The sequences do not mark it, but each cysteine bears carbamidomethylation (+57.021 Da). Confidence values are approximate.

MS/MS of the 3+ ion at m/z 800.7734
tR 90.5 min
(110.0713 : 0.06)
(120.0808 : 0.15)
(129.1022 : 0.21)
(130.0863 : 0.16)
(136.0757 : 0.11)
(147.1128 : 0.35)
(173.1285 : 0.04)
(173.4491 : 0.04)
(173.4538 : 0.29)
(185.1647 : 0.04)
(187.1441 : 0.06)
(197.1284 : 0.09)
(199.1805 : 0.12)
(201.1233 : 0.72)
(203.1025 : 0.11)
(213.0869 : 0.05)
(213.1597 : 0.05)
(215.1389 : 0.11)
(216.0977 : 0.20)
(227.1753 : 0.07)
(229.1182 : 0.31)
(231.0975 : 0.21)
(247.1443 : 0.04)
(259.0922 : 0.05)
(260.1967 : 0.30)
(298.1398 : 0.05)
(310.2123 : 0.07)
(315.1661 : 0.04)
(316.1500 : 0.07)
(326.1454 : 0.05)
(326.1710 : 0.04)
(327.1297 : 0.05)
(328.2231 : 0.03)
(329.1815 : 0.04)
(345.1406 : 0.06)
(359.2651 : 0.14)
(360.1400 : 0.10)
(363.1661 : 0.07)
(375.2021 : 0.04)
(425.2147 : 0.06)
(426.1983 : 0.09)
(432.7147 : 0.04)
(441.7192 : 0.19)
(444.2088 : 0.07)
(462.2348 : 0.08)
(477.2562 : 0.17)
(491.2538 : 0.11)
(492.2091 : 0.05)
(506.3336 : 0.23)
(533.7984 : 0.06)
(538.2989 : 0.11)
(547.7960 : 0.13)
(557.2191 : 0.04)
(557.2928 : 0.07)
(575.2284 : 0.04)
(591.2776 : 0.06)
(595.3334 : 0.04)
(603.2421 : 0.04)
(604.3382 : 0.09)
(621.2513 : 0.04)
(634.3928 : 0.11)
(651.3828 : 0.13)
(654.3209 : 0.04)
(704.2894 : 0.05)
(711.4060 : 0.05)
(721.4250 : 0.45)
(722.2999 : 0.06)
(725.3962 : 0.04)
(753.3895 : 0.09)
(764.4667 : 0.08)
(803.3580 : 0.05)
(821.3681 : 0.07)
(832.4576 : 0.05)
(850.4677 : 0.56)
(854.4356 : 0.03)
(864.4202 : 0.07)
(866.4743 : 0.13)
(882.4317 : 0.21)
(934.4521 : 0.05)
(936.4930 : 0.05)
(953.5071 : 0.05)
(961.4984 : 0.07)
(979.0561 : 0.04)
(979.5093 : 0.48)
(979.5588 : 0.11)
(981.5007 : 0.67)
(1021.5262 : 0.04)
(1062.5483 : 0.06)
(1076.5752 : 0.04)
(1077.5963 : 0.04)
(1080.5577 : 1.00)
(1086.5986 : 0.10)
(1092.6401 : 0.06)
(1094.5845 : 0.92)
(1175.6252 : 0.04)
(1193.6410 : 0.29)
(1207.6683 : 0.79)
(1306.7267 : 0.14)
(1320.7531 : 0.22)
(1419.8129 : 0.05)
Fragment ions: 147.1128 y1; 260.1967 y2; 359.2651 y3; 506.3336 y4; 634.3928 y5; 721.4250 y6; 850.4677 y7; 979.5093 y8; 1080.5577 y9; 1193.6410 y10; 1306.7267 y11; 1419.8129 y12; 979.0561 y17++; 1086.5986 y19++; 229.1182 b2; 316.1500 b3; 444.2088 b4; 557.2928 b5; 882.4317 b8; 441.7192 b8++; 981.5007 b9; 491.2538 b9++; 1094.5845 b10; 547.7960 b10++; 1207.6683 b11; 604.3382 b11++; 1320.7531 b12; 711.4060 b13++; 1021.5262 b18++; 129.1022 y1-H2O; 130.0863 y1-NH3; 832.4576 y7-H2O; 961.4984 y8-H2O; 1062.5483 y9-H2O; 1175.6252 y10-H2O; 1077.5963 y19-H2O++; 298.1398 b3-H2O; 426.1983 b4-H2O; 864.4202 b8-H2O; 432.7147 b8-H2O++; 1076.5752 b10-H2O; 595.3334 b11-H2O++; 201.1233 a2; 854.4356 a8; 953.5071 a9; 185.1647 internal-VL-CO; 187.1441 internal-IT-CO; 197.1284 internal-IT-H2O; 199.1805 internal-LL-CO; 203.1025 internal-TE-CO; 213.0869 internal-TE-H2O; 213.1597 internal-VL; 215.1389 internal-IT; 216.0977 internal-SQ; 227.1753 internal-LL; 231.0975 internal-TE; 247.1443 internal-FV; 259.0922 internal-EE; 310.2123 internal-LIT-H2O; 326.1454 internal-TSH; 327.1297 internal-ESQ-H2O; 328.2231 internal-LIT; 329.1815 internal-LSQ; 345.1406 internal-ESQ; 360.1400 internal-TEE; 363.1661 internal-SQF; 375.2021 internal-QFV; 425.2147 internal-TSHV; 462.2348 internal-SQFV; 492.2091 internal-ESQF; 110.0713 H immonium; 120.0808 F immonium
Candidate: DLSQITSHVLLITEESQFVIK
P(correct): 99%
Modified residues: none
Molecular formula: C108H178N26O35
Error: +1.5 ppm
Intensity explained: 85%
Backbone bonds with an ion: 17 of 20
From protein: Beta sliding clamp (dnaN, A0AA86AKS2)
Residues: 25-45
Taxon: Sulfurospirillum multivorans
Observed mass: 2399.298 Da

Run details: The study's record names Sulfurospirillum multivorans and Sulfurospirillum cavolei NBRC 109482. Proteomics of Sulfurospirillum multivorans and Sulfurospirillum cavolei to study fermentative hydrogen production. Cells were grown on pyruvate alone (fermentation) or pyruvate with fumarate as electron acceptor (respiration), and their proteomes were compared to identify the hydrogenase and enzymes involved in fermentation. Sample details: material: cells; extract: crude extract, short SDS gel cleanup. The digesting enzyme was trypsin. MS/MS on Orbitrap Fusion, fragmentation by HCD.